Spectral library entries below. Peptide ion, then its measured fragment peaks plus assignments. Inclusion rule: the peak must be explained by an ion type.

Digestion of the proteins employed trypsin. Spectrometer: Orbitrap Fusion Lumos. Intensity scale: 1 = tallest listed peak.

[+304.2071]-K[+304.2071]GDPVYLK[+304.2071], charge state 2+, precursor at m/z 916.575
(305.217,0.07) = cleaved tag
(360.192,0.03) = internal-PVY
(451.320,0.31) = y1
(553.349,0.05) = b5++
(564.405,0.22) = y2
(634.880,0.06) = b6++
(691.423,0.04) = b7++
(709.522,0.04) = a1
(727.467,0.21) = y3
(737.515,0.27) = b1
(794.540,0.05) = b2
(907.569,0.06) = precursor-H2O++
(909.565,1.00) = b3
(923.587,0.77) = y5
(1077.696,0.09) = a5
(1095.632,0.14) = y7
(1105.681,0.15) = b5
(1268.751,0.12) = b6
(1381.829,0.14) = b7
Match confidence: confident

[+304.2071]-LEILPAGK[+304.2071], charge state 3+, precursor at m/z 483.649
(141.102,0.12) = internal-PA-CO
(169.097,0.09) = internal-PA
(226.118,0.02) = internal-PAG
(305.214,0.06) = cleaved tag
(338.719,0.31) = y4++
(390.303,0.06) = a1
(418.298,0.19) = b1
(451.319,0.12) = y1
(508.341,0.56) = y2
(519.346,0.06) = a2
(547.340,1.00) = b2
(579.378,0.53) = y3
(632.429,0.15) = a3
(660.424,0.81) = b3
(676.431,0.41) = y4
(745.512,0.04) = a4
(755.497,0.01) = b4-H2O
(773.508,0.23) = b4
Match confidence: confident